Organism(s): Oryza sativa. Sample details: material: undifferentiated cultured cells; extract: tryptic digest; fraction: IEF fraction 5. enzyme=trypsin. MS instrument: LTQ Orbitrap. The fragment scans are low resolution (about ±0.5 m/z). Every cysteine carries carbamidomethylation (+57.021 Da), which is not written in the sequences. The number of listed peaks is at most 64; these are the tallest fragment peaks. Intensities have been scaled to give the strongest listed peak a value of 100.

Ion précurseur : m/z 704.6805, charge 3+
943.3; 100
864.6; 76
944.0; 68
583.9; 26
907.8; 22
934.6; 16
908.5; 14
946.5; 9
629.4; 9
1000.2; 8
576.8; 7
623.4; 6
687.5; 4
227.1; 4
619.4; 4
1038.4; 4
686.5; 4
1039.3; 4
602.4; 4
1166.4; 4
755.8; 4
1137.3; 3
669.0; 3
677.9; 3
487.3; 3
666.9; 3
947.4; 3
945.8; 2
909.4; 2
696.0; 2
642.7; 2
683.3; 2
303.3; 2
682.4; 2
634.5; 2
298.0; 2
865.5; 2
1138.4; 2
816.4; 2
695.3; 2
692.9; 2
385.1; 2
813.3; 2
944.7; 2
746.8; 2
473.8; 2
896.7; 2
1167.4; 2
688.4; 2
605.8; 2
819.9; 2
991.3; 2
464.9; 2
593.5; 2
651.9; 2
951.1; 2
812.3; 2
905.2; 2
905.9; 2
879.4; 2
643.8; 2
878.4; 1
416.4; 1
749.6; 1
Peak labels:
| m/z | ion |
|---|---|
| 303.3 | y3 +GAR |
| 487.3 | y5 +AL |
| 1166.4 | y10 |
| 583.9 | y10 2+ |
| 619.4 | y11 2+ +A |
| 683.3 | y12 2+ +Q |
| 864.6 | y16 2+ |
| 907.8 | y17 2+ +S |
| 943.3 | y18 2+ +A |
| 629.4 | y18 3+ |
| 1000.2 | y19 2+ +L |
| 227.1 | b2 +IL |
| 946.5 | b10 |
| 682.4 | b13 2+ +PCC |
| 755.8 | b14 2+ +F |
| 947.4 | b10 13C |
| 1167.4 | y10 13C |
Matches: {"ILASPGAHQAPCCFDALGAR": "99%"}
PTMs: only the fixed ones
Elemental formula: C90H142N28O27S2
Calculated monoisotopic mass: 2111.0041 Da
Precursor error: +7.4 ppm
Matched intensity: 58%
Backbone bonds with an ion: 11 of 19
Source protein: OSJNBa0044M19.9 protein (Os04g0386600, A3AT72)
Species: Oryza sativa
Residues whose order the peaks leave open: P5-H8, P11-C13, A16-L17, G18-R20